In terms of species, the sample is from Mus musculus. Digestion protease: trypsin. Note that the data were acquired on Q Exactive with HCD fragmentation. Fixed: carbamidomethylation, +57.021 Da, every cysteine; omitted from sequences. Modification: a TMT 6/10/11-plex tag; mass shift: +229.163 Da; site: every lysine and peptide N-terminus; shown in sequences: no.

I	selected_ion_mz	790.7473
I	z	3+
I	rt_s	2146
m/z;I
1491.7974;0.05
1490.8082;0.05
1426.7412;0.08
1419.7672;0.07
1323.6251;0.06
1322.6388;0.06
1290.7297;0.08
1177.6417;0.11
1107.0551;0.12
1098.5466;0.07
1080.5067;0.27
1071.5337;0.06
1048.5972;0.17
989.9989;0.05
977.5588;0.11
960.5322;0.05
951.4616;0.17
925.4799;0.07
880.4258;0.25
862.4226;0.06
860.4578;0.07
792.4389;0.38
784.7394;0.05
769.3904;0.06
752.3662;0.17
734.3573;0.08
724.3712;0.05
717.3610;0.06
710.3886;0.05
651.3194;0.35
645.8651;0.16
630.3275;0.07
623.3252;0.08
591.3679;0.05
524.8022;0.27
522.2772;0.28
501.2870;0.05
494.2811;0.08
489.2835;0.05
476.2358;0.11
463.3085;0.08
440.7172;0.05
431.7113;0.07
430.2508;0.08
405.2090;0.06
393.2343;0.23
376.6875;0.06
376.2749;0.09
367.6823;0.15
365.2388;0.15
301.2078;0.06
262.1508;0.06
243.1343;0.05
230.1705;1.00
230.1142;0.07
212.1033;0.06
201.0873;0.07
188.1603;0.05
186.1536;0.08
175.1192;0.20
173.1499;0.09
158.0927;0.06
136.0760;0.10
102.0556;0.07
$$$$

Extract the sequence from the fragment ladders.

The precursor is at m/z 790.7473, its charge is 3+, and its neutral mass is 2369.220 Da.

y ladder from the C-terminus, baseline water + proton = 19.018:
y1 175.1192: +156.1014 = R
y2 262.1508: +87.0316 = S
y3 405.2090: +143.0582 = E(+14.02)
y 977.5588: +572.3498 = a gap, not read here
y 1048.5972: +71.0384 = A
y 1177.6417: +129.0445 = E
y 1290.7297: +113.0880 = L/I
y 1419.7672: +129.0375 = E
y 1490.8082: +71.0410 = A
Last y ion to whole peptide (MH+): 879.42 = a gap, not read here

b series (read from the N-terminus; start 1.007, a proton):
b1 393.2343: +392.2270 = Y with the terminal +229.16
b2 522.2772: +129.0429 = E
b3 651.3194: +129.0422 = E
b4 752.3662: +101.0468 = T
b5 880.4258: +128.0596 = Q
b6 951.4616: +71.0358 = A
b7 1080.5067: +129.0451 = E
b9 1322.6388: +242.1321 = a gap, perhaps E + L/I

Putting the steps together: YEETQAELEA<gap 572.3498>E[+14.0157]SR. This is not a full sequence. L is written for L/I.

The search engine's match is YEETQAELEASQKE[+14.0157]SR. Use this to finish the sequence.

572.3498: SQK[+229.1629], 572.349 by calculation
Total: 2369.212 Da calculated, 2369.220 Da from the precursor.

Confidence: 90%
Peaks accounted for: 102.06 -> immonium E | 136.08 -> immonium Y | 158.09 -> y1-NH3 | 175.12 -> y1 | 201.09 -> internal-AE | 212.10 -> internal-TQ-H2O | 230.11 -> internal-TQ | 230.17 -> tag ion | 243.13 -> internal-EL | 262.15 -> y2 | 365.24 -> a1 | 393.23 -> b1 | 405.21 -> y3 | 489.28 -> y6 2+ | 494.28 -> a2 | 522.28 -> b2 | 524.80 -> y7 2+ | 623.33 -> a3 | 645.87 -> y9 2+ | 651.32 -> b3 | 710.39 -> y10 2+ | 724.37 -> a4 | 734.36 -> b4-H2O | 752.37 -> b4 | 784.74 -> precursor-H2O 3+ | 860.46 -> y13 2+ | 862.42 -> b5-H2O | 880.43 -> b5 | 951.46 -> b6 | 960.53 -> y6-NH3 | 977.56 -> y6 | 1048.60 -> y7 | 1080.51 -> b7 | 1177.64 -> y8 | 1290.73 -> y9 | 1322.64 -> b9 | 1419.77 -> y10 | 1490.81 -> y11